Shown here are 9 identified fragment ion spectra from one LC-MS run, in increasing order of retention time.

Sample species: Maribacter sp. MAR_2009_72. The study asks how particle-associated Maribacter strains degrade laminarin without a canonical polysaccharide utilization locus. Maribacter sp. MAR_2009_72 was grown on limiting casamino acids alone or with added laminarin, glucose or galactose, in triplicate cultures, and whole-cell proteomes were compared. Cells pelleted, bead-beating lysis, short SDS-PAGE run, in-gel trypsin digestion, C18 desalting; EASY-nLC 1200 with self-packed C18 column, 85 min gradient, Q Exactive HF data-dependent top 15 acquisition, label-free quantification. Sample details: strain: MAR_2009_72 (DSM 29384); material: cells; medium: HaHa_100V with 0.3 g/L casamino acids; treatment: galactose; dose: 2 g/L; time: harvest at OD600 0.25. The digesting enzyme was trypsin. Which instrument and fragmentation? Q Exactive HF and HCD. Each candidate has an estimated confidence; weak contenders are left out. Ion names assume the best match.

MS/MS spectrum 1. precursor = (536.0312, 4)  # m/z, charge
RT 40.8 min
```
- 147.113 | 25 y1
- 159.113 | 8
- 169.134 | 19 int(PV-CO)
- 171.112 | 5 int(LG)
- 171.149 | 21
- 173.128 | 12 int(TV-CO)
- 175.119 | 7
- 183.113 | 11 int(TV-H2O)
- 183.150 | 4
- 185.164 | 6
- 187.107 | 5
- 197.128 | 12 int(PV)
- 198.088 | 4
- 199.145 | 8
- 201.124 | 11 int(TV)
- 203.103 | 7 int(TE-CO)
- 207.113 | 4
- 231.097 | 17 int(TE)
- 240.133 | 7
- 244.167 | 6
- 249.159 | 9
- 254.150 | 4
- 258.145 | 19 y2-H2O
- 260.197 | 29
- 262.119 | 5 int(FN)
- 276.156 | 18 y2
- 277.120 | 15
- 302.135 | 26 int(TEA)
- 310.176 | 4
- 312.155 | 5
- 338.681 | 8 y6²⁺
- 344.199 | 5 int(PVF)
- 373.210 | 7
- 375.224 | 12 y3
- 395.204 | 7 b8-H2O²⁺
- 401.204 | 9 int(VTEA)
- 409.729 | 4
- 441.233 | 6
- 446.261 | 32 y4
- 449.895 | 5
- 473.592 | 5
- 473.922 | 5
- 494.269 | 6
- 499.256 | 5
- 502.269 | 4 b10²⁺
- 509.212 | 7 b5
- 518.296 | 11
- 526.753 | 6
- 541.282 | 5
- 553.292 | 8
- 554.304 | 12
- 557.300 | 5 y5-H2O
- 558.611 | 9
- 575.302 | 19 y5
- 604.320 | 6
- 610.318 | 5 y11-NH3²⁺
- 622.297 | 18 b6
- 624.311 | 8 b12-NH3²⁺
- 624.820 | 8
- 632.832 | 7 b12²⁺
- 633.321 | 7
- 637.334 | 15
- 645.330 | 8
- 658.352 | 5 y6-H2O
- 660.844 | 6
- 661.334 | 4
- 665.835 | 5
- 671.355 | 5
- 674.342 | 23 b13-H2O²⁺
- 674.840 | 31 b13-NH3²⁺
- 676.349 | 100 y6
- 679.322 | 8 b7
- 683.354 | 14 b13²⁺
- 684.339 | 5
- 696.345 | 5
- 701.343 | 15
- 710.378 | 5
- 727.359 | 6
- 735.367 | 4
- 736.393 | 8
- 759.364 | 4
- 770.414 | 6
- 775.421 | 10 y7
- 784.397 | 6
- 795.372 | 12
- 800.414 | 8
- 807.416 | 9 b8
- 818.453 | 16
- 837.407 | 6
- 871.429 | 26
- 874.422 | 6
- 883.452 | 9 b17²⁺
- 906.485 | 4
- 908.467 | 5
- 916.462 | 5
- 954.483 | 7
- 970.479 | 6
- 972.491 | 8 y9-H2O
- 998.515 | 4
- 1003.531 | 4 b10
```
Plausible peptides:
* GGQEHLGKPVFNTVTEAVEK via the M+1 peak - secure, 99%
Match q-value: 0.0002 | Source protein: Succinate--CoA ligase [ADP-forming] subunit alpha (sucD, A0A1H4RTW8)

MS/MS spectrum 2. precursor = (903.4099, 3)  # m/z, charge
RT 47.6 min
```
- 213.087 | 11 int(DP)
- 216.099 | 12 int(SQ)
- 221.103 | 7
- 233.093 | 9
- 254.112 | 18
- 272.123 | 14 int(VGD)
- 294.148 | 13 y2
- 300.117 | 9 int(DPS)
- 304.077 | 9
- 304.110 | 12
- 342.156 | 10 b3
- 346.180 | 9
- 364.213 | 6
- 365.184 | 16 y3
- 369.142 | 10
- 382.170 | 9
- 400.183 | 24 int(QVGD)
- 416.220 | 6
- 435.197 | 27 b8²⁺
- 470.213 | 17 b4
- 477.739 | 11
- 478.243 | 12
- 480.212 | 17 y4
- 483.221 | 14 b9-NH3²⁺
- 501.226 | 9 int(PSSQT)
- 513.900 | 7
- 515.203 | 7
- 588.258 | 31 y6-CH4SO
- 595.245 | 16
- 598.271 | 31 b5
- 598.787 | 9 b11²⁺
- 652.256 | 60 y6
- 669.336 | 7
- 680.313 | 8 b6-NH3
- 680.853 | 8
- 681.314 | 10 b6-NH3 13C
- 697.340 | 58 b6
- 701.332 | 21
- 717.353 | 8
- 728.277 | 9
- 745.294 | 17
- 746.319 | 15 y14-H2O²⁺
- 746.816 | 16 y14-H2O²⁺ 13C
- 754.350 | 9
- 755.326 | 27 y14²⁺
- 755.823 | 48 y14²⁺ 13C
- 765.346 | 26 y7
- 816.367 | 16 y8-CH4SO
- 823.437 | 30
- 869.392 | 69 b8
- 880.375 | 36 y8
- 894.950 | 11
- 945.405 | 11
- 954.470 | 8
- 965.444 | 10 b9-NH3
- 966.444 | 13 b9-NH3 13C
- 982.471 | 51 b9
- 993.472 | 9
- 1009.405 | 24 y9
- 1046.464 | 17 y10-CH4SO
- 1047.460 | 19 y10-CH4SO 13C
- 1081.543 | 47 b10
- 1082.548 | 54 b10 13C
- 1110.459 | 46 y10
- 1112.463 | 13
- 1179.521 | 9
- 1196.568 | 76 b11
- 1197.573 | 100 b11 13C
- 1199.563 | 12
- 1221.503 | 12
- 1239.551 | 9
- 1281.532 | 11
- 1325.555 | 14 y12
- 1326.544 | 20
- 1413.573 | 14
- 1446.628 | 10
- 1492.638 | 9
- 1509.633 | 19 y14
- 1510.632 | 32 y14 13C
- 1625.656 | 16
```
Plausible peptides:
* FGHQQVGDIVDPSSQTEDLGDDAM[Oxidation]K via the M+3 peak - secure, 98%
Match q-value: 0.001

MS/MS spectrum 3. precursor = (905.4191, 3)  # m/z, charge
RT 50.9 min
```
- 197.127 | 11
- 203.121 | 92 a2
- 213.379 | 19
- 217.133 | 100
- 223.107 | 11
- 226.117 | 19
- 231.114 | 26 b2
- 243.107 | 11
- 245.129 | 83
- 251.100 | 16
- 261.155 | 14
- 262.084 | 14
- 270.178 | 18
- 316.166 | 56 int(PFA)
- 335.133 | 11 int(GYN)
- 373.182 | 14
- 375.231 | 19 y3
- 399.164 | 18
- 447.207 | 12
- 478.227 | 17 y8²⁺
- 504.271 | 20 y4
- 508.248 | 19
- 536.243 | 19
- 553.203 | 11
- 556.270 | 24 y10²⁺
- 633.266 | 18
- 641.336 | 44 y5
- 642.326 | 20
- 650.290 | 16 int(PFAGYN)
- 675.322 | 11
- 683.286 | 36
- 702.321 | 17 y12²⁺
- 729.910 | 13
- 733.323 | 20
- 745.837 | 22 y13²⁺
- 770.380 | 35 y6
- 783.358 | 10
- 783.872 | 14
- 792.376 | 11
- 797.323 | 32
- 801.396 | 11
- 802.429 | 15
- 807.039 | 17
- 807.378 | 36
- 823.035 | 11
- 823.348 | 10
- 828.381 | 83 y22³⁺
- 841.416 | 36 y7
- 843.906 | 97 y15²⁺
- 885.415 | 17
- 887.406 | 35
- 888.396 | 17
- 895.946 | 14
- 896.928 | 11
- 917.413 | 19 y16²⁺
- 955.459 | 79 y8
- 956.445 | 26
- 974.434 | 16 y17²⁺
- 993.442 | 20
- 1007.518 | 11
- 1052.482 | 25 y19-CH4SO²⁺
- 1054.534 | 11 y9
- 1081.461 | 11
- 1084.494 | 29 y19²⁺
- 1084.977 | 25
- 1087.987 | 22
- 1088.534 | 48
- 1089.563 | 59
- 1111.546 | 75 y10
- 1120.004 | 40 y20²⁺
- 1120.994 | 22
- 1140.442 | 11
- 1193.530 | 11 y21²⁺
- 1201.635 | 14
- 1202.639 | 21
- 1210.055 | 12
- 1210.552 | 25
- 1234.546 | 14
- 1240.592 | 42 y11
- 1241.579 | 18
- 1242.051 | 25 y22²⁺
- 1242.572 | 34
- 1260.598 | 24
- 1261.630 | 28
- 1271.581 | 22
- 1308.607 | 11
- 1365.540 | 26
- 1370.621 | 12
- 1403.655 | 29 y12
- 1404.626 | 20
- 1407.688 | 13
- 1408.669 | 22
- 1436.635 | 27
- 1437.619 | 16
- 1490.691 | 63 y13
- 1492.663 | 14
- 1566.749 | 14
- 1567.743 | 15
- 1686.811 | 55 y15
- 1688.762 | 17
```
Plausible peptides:
* MVPFAGYNM[Oxidation]PVSYEGVNAEHETVR via the M+1 peak - secure, 99%
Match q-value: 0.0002

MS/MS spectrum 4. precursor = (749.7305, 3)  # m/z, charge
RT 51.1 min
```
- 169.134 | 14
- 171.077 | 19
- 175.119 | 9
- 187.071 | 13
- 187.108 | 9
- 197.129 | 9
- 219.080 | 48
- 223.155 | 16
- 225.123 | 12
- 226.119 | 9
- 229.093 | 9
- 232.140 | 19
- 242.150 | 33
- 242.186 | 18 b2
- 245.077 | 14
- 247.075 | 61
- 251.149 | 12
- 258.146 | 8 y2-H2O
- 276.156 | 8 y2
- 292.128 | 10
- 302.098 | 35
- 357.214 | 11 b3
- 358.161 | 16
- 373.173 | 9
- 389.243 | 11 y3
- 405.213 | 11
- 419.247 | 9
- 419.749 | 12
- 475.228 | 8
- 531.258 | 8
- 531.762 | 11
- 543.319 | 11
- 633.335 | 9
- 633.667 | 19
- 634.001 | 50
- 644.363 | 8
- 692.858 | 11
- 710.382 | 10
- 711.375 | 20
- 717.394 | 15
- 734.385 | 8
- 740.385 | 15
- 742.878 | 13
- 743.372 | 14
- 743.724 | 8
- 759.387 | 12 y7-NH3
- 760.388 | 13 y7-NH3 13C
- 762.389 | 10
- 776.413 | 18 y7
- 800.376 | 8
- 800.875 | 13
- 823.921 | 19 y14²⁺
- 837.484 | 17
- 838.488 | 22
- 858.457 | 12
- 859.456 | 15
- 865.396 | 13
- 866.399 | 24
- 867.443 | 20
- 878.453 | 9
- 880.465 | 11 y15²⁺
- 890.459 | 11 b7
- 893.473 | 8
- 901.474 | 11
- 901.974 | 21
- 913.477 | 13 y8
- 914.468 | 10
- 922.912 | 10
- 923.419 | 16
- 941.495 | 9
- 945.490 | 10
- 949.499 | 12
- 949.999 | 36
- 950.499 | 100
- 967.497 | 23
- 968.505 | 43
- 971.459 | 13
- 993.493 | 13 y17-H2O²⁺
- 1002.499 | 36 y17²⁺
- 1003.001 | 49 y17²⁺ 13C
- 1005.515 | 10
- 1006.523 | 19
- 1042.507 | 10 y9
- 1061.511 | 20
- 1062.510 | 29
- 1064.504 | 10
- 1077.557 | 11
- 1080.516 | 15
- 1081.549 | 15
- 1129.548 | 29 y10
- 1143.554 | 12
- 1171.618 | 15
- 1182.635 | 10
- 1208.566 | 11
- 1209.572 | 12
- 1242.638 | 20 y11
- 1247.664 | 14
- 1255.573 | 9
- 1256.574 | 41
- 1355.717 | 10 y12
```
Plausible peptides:
* LKDELYQIISEHSGKDIEK via the M+2 peak - secure, 99%
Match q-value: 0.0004

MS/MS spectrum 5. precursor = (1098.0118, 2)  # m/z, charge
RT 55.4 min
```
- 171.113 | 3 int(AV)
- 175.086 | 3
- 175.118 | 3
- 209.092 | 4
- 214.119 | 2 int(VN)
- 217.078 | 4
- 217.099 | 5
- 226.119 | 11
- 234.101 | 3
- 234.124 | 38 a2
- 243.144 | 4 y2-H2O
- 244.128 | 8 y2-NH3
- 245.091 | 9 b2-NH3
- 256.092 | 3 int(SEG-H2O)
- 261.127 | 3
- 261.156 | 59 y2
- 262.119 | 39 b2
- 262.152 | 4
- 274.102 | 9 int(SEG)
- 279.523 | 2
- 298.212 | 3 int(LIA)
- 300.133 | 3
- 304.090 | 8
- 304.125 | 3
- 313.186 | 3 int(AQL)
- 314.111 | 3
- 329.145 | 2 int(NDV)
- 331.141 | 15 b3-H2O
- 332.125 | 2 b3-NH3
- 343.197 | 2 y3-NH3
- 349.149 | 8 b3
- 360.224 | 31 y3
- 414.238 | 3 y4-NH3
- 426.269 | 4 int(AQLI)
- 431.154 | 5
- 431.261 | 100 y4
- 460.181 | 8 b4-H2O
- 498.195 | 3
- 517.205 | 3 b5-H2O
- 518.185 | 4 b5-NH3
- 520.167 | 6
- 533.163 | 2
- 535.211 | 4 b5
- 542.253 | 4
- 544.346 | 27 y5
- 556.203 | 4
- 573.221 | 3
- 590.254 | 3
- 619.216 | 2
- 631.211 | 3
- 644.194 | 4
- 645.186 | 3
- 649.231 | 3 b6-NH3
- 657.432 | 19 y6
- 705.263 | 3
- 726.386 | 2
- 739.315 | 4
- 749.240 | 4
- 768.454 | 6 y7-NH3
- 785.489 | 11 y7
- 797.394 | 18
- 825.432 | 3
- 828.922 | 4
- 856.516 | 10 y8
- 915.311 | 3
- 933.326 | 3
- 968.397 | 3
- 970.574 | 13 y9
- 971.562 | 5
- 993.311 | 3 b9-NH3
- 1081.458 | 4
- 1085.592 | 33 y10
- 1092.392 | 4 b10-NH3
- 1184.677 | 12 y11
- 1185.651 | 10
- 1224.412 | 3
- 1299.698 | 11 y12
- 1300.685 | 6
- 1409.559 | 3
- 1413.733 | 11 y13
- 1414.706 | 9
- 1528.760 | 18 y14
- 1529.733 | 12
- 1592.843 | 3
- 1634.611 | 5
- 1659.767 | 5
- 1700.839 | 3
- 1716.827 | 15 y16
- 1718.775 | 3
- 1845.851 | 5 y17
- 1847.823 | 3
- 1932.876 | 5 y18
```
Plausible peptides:
* NFSEGMDNDVDNAQLIAVNK via the M+1 peak - secure, 99%
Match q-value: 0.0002

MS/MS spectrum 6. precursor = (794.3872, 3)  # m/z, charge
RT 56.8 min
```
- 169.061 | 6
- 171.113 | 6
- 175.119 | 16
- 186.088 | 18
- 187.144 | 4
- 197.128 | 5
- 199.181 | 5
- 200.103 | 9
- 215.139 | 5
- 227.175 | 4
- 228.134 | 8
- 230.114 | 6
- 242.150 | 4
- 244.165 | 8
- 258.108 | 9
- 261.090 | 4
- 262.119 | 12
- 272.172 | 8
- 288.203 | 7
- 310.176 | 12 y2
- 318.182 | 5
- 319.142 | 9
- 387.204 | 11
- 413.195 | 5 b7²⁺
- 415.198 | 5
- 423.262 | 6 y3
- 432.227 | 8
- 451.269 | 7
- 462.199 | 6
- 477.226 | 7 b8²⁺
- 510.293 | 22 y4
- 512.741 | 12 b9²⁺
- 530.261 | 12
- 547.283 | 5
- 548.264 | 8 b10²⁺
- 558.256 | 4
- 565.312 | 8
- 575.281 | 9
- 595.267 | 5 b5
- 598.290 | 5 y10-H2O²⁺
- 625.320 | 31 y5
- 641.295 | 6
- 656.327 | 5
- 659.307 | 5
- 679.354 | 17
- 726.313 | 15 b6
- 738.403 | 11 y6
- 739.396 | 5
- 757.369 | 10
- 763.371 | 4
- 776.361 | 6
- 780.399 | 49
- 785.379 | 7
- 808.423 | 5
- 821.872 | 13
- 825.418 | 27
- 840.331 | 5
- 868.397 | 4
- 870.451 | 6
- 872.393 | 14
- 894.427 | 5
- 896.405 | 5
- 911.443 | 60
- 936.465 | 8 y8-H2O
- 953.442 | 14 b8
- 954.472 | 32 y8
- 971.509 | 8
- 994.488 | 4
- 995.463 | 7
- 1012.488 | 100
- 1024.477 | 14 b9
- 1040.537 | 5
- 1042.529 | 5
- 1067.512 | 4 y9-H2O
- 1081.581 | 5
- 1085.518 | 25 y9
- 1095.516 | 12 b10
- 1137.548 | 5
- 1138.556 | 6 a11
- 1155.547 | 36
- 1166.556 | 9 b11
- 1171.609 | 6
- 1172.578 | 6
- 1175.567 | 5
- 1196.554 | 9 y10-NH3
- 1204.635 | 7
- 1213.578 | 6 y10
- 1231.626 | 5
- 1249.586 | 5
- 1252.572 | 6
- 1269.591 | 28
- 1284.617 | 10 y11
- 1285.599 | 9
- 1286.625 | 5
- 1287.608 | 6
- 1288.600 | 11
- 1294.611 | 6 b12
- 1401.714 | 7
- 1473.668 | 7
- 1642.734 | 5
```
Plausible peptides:
* KYSSEMVQAAAQMESLN[Deamidated]SLYK via the M+2 peak - probable, 90%
Source protein: Gliding motility-associated protein GldL (SAMN05192540_0621, A0A1H4JWI2)

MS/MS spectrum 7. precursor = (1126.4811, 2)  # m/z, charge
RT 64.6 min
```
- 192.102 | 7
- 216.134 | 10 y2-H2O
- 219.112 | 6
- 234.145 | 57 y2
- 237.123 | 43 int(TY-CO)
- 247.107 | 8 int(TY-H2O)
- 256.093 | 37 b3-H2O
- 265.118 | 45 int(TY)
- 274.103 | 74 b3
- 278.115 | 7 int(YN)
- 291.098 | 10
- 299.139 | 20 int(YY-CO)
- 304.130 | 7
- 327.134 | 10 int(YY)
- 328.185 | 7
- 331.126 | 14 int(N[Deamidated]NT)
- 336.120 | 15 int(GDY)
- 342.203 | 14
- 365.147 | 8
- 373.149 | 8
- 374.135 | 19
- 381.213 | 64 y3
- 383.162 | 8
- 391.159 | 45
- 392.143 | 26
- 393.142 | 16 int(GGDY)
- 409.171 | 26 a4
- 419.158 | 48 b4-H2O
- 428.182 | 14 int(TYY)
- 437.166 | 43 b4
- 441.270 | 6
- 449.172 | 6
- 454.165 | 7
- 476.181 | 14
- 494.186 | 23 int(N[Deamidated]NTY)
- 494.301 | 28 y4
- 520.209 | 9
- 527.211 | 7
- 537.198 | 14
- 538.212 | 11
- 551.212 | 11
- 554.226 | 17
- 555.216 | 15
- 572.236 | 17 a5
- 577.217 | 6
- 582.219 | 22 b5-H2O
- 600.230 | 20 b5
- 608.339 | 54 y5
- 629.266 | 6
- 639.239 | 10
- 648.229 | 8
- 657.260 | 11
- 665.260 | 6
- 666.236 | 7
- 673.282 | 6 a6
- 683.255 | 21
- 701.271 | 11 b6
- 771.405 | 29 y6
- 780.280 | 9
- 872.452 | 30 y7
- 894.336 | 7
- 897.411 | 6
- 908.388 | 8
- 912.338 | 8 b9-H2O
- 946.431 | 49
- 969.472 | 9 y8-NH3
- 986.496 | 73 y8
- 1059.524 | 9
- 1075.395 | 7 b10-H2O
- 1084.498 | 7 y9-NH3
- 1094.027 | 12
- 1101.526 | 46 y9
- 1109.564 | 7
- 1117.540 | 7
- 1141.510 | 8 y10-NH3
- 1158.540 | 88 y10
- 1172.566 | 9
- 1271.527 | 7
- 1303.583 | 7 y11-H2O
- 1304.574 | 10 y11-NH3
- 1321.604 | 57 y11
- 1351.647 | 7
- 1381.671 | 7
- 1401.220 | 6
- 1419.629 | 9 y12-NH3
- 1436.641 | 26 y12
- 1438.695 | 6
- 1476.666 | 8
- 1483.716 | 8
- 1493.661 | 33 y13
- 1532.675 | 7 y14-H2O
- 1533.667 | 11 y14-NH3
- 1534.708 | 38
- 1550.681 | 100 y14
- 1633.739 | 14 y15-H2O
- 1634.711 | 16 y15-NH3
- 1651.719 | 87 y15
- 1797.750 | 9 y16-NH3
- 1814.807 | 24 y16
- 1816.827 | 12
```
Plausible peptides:
* GDTYYTGGDYGN[Deamidated]NTYNLFSK via the M+1 peak - probable, 85%
* something unlisted - outside chance, 15%

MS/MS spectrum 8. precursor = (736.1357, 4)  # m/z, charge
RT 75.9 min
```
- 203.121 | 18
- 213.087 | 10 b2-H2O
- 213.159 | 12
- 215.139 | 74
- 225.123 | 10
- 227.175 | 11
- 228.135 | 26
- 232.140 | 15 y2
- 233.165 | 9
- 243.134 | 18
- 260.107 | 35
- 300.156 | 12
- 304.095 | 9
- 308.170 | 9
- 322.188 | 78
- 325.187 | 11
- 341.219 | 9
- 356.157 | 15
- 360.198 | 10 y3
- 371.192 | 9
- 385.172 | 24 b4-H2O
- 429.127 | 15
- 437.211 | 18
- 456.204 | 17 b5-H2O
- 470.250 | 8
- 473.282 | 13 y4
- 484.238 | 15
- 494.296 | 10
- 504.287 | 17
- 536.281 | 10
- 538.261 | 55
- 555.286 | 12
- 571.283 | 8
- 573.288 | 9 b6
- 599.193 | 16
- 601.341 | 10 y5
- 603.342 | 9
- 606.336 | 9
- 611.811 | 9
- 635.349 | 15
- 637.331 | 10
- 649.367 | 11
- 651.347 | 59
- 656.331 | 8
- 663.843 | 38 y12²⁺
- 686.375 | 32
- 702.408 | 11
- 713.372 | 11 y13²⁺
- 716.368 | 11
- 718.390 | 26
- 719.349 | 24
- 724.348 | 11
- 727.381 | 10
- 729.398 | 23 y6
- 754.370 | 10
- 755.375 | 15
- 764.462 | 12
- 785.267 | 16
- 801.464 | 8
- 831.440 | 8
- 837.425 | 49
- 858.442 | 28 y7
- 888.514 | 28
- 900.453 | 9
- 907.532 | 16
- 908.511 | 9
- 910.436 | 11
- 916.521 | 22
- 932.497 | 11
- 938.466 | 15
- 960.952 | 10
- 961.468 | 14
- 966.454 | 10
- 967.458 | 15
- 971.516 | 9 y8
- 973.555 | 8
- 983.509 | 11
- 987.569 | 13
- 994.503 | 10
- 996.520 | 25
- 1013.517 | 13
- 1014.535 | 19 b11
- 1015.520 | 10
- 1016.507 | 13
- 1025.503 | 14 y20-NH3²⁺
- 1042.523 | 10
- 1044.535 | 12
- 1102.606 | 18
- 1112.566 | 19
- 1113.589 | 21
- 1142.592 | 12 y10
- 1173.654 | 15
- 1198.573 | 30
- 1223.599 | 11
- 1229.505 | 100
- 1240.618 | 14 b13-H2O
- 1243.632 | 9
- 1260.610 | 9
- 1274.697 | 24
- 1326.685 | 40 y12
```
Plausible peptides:
* ETTAAVSIVAAEDLAAVPSGNIEQQLQGR via the M+3 peak - probable, 90%
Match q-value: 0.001

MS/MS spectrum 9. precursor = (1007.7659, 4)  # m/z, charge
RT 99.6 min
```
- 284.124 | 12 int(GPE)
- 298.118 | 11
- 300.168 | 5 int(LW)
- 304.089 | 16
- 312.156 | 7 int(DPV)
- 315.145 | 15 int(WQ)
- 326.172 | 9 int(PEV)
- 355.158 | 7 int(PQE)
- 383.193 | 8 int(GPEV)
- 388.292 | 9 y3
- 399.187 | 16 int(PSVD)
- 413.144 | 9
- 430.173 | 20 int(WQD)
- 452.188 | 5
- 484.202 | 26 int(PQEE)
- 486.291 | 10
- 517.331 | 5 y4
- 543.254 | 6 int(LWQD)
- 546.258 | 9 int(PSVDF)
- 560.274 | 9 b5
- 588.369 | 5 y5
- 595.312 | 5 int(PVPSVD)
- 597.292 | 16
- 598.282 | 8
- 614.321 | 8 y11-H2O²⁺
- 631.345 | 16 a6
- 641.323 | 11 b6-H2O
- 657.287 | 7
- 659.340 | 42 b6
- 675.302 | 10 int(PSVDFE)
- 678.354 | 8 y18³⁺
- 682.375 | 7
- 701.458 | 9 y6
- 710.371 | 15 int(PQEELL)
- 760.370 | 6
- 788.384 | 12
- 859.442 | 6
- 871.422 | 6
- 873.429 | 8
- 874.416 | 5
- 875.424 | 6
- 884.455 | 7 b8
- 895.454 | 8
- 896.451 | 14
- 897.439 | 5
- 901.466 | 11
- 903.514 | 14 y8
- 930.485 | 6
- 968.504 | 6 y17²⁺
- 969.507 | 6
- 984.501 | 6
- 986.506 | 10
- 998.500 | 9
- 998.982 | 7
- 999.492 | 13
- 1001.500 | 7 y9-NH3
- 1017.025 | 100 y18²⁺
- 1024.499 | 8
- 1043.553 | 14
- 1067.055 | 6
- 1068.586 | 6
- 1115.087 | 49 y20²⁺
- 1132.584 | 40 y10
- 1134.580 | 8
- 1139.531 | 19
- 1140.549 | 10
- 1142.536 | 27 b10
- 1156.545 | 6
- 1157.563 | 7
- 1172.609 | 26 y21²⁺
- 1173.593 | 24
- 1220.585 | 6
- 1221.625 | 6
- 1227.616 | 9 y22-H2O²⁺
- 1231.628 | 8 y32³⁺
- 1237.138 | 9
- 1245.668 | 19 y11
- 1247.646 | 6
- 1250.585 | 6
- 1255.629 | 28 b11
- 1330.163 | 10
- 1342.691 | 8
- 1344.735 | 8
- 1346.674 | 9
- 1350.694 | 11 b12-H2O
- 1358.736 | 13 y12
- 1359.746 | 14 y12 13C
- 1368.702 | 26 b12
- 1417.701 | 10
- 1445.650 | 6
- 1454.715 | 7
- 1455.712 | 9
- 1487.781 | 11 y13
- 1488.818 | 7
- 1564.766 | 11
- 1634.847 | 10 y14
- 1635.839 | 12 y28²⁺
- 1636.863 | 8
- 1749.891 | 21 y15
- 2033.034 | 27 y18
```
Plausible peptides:
* YLGPEVPQEELLWQDPVPSVDFELINDSDIAELKK via the M+2 peak - probable, 85%
* YLGPEVPQEELLWQ[Deamidated]DPVPSVDFELINDSDIAELKK via the M+1 peak - outside chance, 10%
The 1 Da shift has two readings: isotope or deamidation.
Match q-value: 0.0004